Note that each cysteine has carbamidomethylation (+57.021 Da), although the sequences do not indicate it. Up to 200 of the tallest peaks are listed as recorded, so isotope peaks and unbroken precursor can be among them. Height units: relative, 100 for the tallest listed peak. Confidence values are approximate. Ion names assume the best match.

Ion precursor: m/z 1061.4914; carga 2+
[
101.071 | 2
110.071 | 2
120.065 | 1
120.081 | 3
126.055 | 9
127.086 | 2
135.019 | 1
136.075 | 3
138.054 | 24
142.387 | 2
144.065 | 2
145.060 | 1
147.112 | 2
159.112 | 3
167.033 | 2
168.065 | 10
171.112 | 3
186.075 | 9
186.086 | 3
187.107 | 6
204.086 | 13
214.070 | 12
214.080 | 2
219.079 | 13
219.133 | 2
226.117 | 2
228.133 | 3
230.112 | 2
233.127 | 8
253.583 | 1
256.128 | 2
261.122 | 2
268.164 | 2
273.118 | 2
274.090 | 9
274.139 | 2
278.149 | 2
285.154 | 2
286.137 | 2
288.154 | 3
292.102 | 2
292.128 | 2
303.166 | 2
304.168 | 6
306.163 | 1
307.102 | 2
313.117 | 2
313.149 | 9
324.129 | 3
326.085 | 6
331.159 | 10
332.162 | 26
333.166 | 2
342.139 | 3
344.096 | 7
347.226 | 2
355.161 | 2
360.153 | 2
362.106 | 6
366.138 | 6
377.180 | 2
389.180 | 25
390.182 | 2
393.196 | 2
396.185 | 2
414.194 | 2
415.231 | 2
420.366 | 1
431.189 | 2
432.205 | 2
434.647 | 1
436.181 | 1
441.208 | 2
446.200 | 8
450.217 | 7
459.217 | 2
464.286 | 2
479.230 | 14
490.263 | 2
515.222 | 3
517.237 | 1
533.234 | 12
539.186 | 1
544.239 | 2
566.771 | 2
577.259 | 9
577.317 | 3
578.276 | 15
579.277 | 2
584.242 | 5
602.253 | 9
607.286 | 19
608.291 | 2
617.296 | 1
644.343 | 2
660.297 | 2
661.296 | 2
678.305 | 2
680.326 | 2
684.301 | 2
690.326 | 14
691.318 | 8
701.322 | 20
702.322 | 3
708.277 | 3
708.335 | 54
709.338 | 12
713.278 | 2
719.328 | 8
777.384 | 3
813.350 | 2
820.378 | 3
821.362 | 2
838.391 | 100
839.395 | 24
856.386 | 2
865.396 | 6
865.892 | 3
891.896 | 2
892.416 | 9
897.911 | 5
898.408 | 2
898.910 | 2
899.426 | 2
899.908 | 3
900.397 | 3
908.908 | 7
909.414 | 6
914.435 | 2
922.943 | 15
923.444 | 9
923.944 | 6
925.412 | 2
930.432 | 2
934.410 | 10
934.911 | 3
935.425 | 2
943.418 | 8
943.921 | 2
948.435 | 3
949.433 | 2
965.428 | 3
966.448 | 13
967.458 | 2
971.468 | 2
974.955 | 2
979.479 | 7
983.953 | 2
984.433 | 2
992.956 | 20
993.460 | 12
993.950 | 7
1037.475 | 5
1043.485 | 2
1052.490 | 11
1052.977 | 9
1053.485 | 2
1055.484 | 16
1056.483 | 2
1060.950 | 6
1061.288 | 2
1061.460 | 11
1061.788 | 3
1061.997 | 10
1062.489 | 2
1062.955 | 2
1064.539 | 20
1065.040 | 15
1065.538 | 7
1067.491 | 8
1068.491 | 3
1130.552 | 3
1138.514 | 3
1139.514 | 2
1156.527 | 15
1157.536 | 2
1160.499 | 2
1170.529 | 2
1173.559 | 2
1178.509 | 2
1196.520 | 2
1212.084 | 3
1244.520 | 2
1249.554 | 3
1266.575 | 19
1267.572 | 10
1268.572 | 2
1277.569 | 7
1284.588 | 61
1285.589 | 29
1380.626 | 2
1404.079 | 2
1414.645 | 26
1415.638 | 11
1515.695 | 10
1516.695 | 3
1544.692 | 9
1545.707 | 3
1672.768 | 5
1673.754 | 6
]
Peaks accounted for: 120.065 [y1 +T], 219.133 [y2 +V], 306.163 [y3 +S], 393.196 [y4 +S], 450.217 [y5 +G], 578.276 [y6 +Q], 838.391 [y8 +PY], 966.448 [y9 +Q], 1067.491 [y10 +T], 1414.645 [y13 +PSY], 1515.695 [y14 +T], 219.079 [b2 +M(+15.99)A], 332.162 [b3 +L], 479.230 [b4 +F], 607.286 [b5 +Q], 708.335 [b6 +T], 892.416 [b8 +PS], 1055.484 [b9 +Y], 1156.527 [b10 +T], 1284.588 [b11 +Q], 1544.692 [b13 +PY], 1672.768 [b14 +Q], 288.154 [y3-H2O], 432.205 [y5-H2O], 820.378 [y8-H2O], 821.362 [y8-NH3], 948.435 [y9-H2O], 268.164 [b3-CH4SO], 415.231 [b4-CH4SO], 690.326 [b6-H2O], 1037.475 [b9-H2O], 1138.514 [b10-H2O], 1266.575 [b11-H2O], 304.168 [a3], 1052.490 [precursor-H2O^2+], 1052.977 [precursor-NH3^2+], 145.060 [GS internal], 159.112 [SV-CO internal], 186.086 [QG internal], 187.107 [SV internal], 226.117 [QP internal], 230.112 [QT internal], 233.127 [PY-CO internal], 256.128 [SSV-H2O internal], 261.122 [PY internal], 273.118 [QGS internal], 274.139 [SSV internal], 286.137 [TPS internal], 292.128 [YQ internal], 331.159 [GSSV internal], 377.180 [FQT internal], 389.180 [QPY internal], 414.194 [QTPS internal], 436.181 [YQGS internal], 446.200 [PYQG internal], 490.263 [LFQT internal], 517.237 [QPYQ internal], 533.234 [PYQGS internal], 577.259 [PSYTQ internal], 101.071 [Q immonium], 120.081 [F immonium], 136.075 [Y immonium], 333.166 [b3 isotope], 390.182 [QPY internal isotope], 579.277 [y6 isotope], 608.291 [b5 isotope], 709.338 [b6 isotope], 839.395 [y8 isotope], 949.433 [y9-H2O isotope], 967.458 [y9 isotope], 1053.485 [precursor-NH3^2+ isotope], 1056.483 [b9 isotope], 1068.491 [y10 isotope], 1139.514 [b10-H2O isotope], 1157.536 [b10 isotope], 1267.572 [b11-H2O isotope], 1268.572 [b11-H2O 2nd isotope], 1285.589 [b11 isotope], 1415.638 [y13 isotope], 1516.695 [y14 isotope], 1545.707 [b13 isotope]
Putative IDs:
* M(+15.99)ALFQTPSYTQPYQGSSVT [near certain]
Molecular formula: C94H140N22O32S; Monoisotopic mass: 2120.9725 Da; Precursor mass error: -2.0 ppm; Explained intensity: 58%; Bonds covered: 15 of 18; Source protein: Uromodulin (UMOD, P07911); Residues: 460-478; Organism: Homo sapiens; Stretches of unproven order: M1-A2, P7-S8, P12-Y13

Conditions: Taxon: Homo sapiens. How were the ions fragmented? By HCD.